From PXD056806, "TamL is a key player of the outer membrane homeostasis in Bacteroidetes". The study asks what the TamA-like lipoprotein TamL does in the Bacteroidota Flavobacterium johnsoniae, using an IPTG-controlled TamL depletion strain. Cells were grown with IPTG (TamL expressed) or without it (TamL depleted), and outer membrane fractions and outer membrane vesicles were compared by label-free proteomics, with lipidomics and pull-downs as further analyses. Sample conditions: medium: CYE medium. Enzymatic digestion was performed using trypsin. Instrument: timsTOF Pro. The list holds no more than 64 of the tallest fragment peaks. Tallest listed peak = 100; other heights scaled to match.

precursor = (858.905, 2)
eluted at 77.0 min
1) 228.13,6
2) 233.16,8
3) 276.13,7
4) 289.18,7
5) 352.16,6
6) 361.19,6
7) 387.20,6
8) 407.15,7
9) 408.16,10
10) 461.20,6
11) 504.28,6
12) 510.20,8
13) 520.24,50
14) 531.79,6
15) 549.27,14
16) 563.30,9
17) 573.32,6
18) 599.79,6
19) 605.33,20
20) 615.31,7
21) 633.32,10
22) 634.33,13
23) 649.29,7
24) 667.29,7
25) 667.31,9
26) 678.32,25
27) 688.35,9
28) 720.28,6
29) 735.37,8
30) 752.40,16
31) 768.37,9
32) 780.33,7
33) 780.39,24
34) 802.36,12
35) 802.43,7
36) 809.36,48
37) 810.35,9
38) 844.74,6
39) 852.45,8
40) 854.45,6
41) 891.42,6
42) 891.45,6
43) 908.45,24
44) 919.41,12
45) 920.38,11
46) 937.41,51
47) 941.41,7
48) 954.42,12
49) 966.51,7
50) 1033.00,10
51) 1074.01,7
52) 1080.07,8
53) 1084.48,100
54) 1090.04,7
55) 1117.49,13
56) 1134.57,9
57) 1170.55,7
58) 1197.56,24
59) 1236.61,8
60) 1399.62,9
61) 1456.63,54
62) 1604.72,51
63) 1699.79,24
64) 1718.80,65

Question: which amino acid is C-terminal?
K (lysine).

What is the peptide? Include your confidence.
IFGSDLFQMEEMAAK
ID confidence: 0.99

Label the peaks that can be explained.
387.20: b4-H2O, 520.24: b5, 549.27: y5, 605.33: a6, 615.31: b6-H2O, 633.32: b6, 678.32: y6, 752.40: a7, 780.39: b7, 802.36: y14(2+), 809.36: y7, 891.42: b8-NH3, 908.45: b8, 920.38: y8-NH3, 937.41: y8, 1084.48: y9, 1197.56: y10, 1399.62: y12, 1456.63: y13